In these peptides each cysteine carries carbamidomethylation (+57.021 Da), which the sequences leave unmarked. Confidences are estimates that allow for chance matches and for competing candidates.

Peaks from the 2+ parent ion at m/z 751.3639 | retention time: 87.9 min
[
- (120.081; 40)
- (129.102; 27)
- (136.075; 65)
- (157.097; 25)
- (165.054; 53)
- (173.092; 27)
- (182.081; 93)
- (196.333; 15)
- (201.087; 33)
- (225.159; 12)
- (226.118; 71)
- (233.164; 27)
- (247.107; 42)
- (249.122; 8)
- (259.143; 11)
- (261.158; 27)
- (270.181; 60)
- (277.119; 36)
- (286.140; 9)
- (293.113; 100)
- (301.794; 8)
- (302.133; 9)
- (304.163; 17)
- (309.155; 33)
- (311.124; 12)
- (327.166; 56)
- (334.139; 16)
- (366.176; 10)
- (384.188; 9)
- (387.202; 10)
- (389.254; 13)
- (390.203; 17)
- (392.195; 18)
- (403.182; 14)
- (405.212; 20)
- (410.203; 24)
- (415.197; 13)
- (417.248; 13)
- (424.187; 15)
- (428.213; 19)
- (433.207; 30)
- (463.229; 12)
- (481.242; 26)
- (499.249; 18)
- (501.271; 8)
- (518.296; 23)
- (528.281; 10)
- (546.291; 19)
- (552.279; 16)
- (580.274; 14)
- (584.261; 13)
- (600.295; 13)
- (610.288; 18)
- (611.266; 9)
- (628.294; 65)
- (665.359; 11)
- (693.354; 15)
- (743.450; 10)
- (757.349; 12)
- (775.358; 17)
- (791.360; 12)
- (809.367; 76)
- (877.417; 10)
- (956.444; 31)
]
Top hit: GVIFEFPQTTAEY, near certain, 99%
Molecular formula: C71H100N14O22
Monoisotopic mass: 1500.7137 Da
Precursor mass error: -0.3 ppm
Bonds covered: 8 of 12
Protein: 40S ribosomal protein S7 (SMACR_06672, A0A8S8ZP33)
Protein positions: 190-202
Protein's organism: Sordaria macrospora
Precursor neutral mass: 1500.713 Da
Stretches of unproven order: G1-V2, P7-Q8, T9-A11
Annotation: {"120.081": "imm F", "129.102": "a2", "136.075": "imm Y", "157.097": "b2", "182.081": "y1", "270.181": "b3", "293.113": "y2-H2O", "302.133": "int TAE", "309.155": "int PQT-H2O", "311.124": "y2", "327.166": "int PQT", "389.254": "a4", "390.203": "int IFE", "403.182": "int TTAE", "417.248": "b4", "424.187": "int FEF", "428.213": "int PQTT", "499.249": "int PQTTA", "518.296": "a5", "528.281": "b5-H2O", "546.291": "b5", "584.261": "y5", "628.294": "int PQTTAE", "693.354": "b6", "791.360": "y7-H2O", "809.367": "y7", "956.444": "y8"}

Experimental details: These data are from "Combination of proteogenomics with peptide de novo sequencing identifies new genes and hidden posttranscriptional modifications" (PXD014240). Biological source: Sordaria macrospora. Digest: trypsin.